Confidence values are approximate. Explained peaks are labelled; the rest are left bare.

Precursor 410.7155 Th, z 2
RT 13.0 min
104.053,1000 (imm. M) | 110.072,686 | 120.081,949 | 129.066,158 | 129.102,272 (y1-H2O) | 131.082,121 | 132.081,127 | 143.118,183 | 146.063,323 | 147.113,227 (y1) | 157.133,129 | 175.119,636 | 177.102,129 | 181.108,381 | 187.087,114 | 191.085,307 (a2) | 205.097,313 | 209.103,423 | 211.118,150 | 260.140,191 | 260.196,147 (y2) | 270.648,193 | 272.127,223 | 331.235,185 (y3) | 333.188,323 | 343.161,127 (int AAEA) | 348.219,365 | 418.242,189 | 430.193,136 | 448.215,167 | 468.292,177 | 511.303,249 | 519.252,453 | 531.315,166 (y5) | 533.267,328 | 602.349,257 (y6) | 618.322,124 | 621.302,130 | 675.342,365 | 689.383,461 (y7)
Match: MSAAEALK
P(correct): 99%
Also possible: none close
Monoisotopic mass: 819.4160 Da
Bond coverage: 6 of 7
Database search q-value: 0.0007
Protein match: PF6 protein (CHLRE_10g434400v5, Q9ATK5)
Precursor neutral mass: 819.416 Da

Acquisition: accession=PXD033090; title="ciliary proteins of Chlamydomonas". Sample source (organism): Chlamydomonas reinhardtii. Recorded for this sample: strain: 21gr (CC-1690, mt+); genotype: wild type; material: cilia. Protein digestion was performed with trypsin. Instrument: Q Exactive HF, HCD.